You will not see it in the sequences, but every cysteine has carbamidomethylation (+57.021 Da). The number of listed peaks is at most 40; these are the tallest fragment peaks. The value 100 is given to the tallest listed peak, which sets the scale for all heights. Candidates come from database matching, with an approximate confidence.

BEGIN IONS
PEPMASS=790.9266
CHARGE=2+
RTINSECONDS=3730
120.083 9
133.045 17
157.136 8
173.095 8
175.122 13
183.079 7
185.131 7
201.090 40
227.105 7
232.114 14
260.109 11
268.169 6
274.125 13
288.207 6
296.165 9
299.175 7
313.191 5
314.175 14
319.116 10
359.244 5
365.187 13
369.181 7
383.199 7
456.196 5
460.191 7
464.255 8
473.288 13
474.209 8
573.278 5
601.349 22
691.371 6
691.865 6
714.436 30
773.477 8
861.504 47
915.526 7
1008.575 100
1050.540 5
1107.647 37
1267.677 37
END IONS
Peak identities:
120.083,imm(F)
133.045,imm(C(cam))
157.136,internal AI-CO
173.095,a2+
175.122,y1+
183.079,b2-H2O+
185.131,internal AI
201.090,b2+
232.114,internal CV-CO
260.109,internal CV
274.125,internal IC
288.207,y2+
296.165,b3-H2O+
299.175,internal NAI
314.175,b3+
359.244,y3+
456.196,b4-H2O+
473.288,y4+
474.209,b4+
573.278,b5+
601.349,y5+
714.436,y6+
861.504,y7+
1008.575,y8+
1107.647,y9+
1267.677,y10+
Proposed peptide: EAICVFFLQNAIR
ID confidence: very high
Competing matches: -
Mods: only the fixed ones
Molecular formula: C72H113N19O19S
Bond coverage: 11 of 12
Protein match: Z1 domain-containing protein (MX635_10170, A0AAW8RBB1)
Protein positions: 399-411

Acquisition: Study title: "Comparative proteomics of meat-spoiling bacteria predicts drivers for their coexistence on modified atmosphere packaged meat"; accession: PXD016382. Enzyme: trypsin. Note that the data were acquired on Q Exactive HF-X with HCD fragmentation.